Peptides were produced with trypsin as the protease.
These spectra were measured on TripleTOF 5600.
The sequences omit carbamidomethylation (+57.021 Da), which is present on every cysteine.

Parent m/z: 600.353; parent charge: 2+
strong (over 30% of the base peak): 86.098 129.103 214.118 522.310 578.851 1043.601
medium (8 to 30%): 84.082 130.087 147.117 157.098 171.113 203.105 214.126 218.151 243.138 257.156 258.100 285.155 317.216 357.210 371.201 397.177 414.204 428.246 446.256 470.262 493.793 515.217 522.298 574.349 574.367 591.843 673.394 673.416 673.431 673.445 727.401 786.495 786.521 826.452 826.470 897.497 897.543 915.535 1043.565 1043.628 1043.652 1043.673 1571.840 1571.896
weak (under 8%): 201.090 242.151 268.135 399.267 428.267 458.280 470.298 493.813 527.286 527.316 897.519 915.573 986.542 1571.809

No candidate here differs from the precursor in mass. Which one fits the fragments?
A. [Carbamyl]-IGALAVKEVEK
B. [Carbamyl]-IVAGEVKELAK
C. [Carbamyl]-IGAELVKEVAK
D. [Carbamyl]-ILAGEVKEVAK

Chosen: C ([Carbamyl]-IGAELVKEVAK). b and y ions matched to peaks: 8 for A, 4 for B, 16 for C and 9 for D.

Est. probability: 90%
Assigned peaks: 84.082 is imm K-NH3, 86.098 is imm L/I, 129.103 is a1, 130.087 is y1-NH3, 157.098 is b1, 171.113 is internal-VA, 214.118 is b2, 218.151 is y2, 257.156 is a3, 285.155 is b3, 317.216 is y3, 357.210 is internal-VKE, 414.204 is b4, 428.246 is y4-H2O, 446.256 is y4, 458.280 is y8^2+, 470.298 is internal-ELVK, 493.793 is y9^2+, 522.310 is y10^2+, 527.286 is b5, 574.349 is y5, 591.843 is p-NH3^2+, 673.431 is y6, 786.521 is y7, 897.543 is y8-H2O, 915.535 is y8, 1043.601 is y10